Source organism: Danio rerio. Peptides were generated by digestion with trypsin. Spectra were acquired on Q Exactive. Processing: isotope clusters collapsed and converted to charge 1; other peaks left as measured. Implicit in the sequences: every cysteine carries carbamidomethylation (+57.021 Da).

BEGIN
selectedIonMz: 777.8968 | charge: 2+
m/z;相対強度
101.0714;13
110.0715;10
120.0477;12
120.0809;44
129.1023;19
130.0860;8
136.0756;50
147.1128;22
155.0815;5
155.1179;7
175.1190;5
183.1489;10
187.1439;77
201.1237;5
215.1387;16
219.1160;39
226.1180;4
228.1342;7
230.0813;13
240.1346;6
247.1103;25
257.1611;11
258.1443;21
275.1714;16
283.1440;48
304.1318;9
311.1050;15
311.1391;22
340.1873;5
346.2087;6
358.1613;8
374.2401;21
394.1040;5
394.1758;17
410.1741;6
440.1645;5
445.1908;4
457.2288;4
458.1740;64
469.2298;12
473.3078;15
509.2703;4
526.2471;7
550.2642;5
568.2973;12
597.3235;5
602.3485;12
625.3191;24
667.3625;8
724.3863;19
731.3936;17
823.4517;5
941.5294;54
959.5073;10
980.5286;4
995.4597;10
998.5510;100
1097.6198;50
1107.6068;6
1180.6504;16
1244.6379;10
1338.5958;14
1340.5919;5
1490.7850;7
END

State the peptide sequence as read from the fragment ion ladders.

The precursor ion (m/z 777.8968, charge 2+) has a neutral mass of 1553.779 Da.

y-ion series, C-terminus onward, starting at 19.018 (water plus a proton):
y1 147.1128: +128.0950 = K
y2 275.1714: +128.0586 = Q
y3 374.2401: +99.0687 = V
y4 473.3078: +99.0677 = V
y5 602.3485: +129.0407 = E
y6 731.3936: +129.0451 = E
y8 941.5294: +210.1358 = a gap that fits L/I + P (order open)
y9 998.5510: +57.0216 = G
y10 1097.6198: +99.0688 = V
Interval from the last y ion to the full peptide (MH+): 457.17 = an unread stretch

b ions in order from the N-terminus, measured from a proton (1.007):
b2 311.1391: +310.1318 = a gap that fits F + Y (order open)
b3 458.1740: +147.0349 = M(+15.99)

Partial sequence: [310.1318 Da]M[Oxidation]VG[210.1358 Da]EEVVQK.

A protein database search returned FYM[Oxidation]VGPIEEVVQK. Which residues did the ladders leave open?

FY accounts for the 310.1318 gap (calc. 310.132).
PI accounts for the 210.1358 gap (calc. 210.137).
Total: 1553.780 Da calculated, 1553.779 Da from the precursor.

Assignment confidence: 0.99
Explained peaks:
- imm Q, 101.0714
- imm F, 120.0809
- y1-H2O, 129.1023
- y1-NH3, 130.0860
- imm Y, 136.0756
- y1, 147.1128
- int(GP), 155.0815
- int(M[Oxidation]V-CO), 219.1160
- int(VQ), 228.1342
- int(M[Oxidation]V), 247.1103
- y2-H2O, 257.1611
- y2-NH3, 258.1443
- y2, 275.1714
- a2, 283.1440
- int(M[Oxidation]VG), 304.1318
- int(YM[Oxidation]), 311.1050
- b2, 311.1391
- int(PIE), 340.1873
- int(EEV), 358.1613
- y3, 374.2401
- b3-CH4SO, 394.1758
- int(YM[Oxidation]V), 410.1741
- b3-H2O, 440.1645
- int(EEVV), 457.2288
- b3, 458.1740
- int(PIEE), 469.2298
- y4, 473.3078
- b5-CH4SO, 550.2642
- int(PIEEV), 568.2973
- y5, 602.3485
- int(PIEEVV), 667.3625
- y6, 731.3936
- y8, 941.5294
- y9, 998.5510
- y10, 1097.6198
- y11-CH4SO, 1180.6504